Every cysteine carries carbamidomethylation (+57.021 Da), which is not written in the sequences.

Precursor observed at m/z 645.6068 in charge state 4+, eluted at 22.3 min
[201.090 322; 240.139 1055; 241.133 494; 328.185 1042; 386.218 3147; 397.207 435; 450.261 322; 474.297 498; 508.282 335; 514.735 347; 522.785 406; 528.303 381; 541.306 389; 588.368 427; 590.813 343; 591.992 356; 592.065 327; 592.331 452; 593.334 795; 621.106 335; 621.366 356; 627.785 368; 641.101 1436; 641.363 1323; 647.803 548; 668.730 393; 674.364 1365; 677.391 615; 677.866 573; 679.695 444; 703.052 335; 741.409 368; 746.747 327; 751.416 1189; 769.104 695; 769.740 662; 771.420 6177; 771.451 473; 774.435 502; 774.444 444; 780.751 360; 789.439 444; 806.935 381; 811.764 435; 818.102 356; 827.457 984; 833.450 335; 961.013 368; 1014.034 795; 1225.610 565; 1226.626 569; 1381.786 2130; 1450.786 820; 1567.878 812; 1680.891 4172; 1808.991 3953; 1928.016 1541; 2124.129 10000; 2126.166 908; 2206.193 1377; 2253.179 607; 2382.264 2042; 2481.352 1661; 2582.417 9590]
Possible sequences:
* VVEKPVYVDRPVPSDKPAEVVEK	99%
Mods: none; Formula: C117H191N29O36; Backbone bonds with an ion: 13 of 22; From protein: Articulin (CCNA_00711, A0A0H3C5D9)
Fragment annotation: y19 2124.13, y7 771.42, b15 1680.89, b16 1808.99, y7^2 386.22, b12 1381.79, y17 1928.02, p-18^4 641.10, y6 674.36, p-17^4 641.36, y20^3 751.42, b3 328.19, y22^3 827.46, b10^2 593.33, y18^2 1014.03, b14-18^2 774.44, y4 474.30, internal PAEV 397.21, b22^3 811.76, y11-18^2 590.81, y15^2 833.45, y8^2 450.26

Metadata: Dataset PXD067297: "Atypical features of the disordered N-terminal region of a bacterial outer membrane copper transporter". The sample was taken from Caulobacter vibrioides NA1000. Experimental condition: strain: NA1000; medium: PYE. The peptides come from proteins digested with trypsin. Instrument used: timsTOF Pro.